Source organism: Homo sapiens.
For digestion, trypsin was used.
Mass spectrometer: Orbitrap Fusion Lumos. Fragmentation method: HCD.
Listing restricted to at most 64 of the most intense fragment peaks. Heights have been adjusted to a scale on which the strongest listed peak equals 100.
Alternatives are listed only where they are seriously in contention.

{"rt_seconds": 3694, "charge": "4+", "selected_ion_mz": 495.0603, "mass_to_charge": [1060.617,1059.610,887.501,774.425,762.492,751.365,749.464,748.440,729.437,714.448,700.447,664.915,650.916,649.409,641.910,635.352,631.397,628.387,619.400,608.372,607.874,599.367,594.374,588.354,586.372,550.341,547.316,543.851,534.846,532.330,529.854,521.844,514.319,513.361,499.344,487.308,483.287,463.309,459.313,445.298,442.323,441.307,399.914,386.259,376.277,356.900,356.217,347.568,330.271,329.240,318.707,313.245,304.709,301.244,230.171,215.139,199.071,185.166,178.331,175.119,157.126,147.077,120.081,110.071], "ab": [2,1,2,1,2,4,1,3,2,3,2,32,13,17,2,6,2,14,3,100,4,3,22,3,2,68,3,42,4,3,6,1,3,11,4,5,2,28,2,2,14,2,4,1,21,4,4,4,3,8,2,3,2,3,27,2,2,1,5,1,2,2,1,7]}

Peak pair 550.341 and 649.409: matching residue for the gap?
Measured gap 99.068 versus residue mass 99.068: a match to valine (V).

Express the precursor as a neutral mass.
1976.212 Da [(m/z − 1.00728) × 4].

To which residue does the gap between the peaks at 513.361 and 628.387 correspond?
The gap comes to 115.026. The residue that fits is aspartate (D), residue mass 115.027.

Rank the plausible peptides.
[TMT6plex]-VLADTK[TMT6plex]ELVSSK[TMT6plex] [0.99]

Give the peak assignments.
230.171 cleaved tag, 301.244 a1, 329.240 b1, 376.277 y1, 442.323 b2, 445.298 y2-H2O, 459.313 TK[TMT6plex] internal, 463.309 y2, 487.308 K[TMT6plex]E internal, 513.361 b3, 532.330 y3-H2O, 534.846 b6-H2O²⁺, 543.851 b6²⁺, 550.341 y3, 588.354 TK[TMT6plex]E internal, 599.367 b7-H2O²⁺, 608.372 b7²⁺, 628.387 b4, 631.397 y4-H2O, 649.409 y4, 664.915 b8²⁺, 714.448 b9²⁺, 729.437 b5, 762.492 y5

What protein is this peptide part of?
Perilipin-3 (PLIN3, O60664), residues 117 to 128.

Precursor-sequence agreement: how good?
The error is -0.3 ppm relative to the theoretical m/z of 495.0604.